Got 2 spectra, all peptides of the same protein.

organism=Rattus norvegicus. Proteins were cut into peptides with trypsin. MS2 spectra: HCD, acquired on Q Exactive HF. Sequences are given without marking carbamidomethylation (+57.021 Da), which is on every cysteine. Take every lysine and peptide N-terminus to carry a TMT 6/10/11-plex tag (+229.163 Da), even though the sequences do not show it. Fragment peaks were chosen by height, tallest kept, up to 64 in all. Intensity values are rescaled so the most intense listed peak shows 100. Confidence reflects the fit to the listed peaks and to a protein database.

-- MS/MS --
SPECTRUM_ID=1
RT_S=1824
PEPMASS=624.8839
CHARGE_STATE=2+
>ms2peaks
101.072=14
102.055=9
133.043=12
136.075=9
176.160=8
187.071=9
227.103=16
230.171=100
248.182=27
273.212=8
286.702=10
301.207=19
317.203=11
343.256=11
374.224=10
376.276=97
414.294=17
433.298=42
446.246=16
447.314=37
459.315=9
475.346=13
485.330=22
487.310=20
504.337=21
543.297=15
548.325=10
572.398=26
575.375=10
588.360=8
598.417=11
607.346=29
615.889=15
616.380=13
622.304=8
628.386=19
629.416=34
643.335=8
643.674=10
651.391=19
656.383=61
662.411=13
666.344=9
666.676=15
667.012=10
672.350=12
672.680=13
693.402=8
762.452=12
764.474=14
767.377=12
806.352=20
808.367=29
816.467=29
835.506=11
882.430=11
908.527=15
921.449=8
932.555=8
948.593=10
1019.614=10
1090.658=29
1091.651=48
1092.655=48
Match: SGITLDGK (99%)
Peak labels:
376.276: y1+
433.298: y2+
548.325: y3+
762.452: y5+
932.555: y7+
317.203: b1+
374.224: b2+
487.310: b3+
588.360: b4+
816.467: b6+
459.315: a3+
230.171: intact tag
Likely interfering peptide: DNYGELADCCAK/3 at m/z 625.30, with y2+ 447.314, y3+ 607.346, b3+ 622.304, y4+ 767.377, b5+ 808.367, b6+ 921.449

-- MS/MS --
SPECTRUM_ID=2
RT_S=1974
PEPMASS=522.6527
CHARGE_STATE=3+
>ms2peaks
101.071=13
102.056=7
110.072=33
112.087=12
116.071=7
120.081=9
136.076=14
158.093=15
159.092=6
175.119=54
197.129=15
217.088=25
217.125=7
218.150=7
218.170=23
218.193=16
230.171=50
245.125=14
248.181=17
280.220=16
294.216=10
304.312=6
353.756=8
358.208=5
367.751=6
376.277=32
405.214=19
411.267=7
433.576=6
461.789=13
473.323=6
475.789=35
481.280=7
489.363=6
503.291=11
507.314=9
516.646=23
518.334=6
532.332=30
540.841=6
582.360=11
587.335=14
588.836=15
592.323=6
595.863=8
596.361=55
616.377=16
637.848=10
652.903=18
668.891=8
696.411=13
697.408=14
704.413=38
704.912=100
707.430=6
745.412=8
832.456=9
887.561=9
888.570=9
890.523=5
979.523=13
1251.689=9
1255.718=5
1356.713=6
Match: KFSEIQLSR (99%)
Peak labels:
175.119: y1+
503.291: y4+
616.377: y5+
745.412: y6+
832.456: y7+
979.523: y8+
294.216: b1++
367.751: b2++
411.267: b3++
475.789: b4++
532.332: b5++
596.361: b6++
652.903: b7++
696.411: b8++
158.093: y1-NH3+
245.125: y2-NH3+
358.208: y3-NH3+
516.646: precursor-H2O+++
101.071: Imm-Q
102.056: Imm-E
112.087: Imm-R-NH3
120.081: Imm-F
230.171: intact tag

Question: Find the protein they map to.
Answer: Monofunctional C1-tetrahydrofolate synthase, mitochondrial (Mthfd1l, B2GUZ3).

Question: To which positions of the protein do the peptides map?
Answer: SGITLDGK (213-220), KFSEIQLSR (530-538).

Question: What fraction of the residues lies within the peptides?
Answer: 17 of 977 residues; coverage 2%.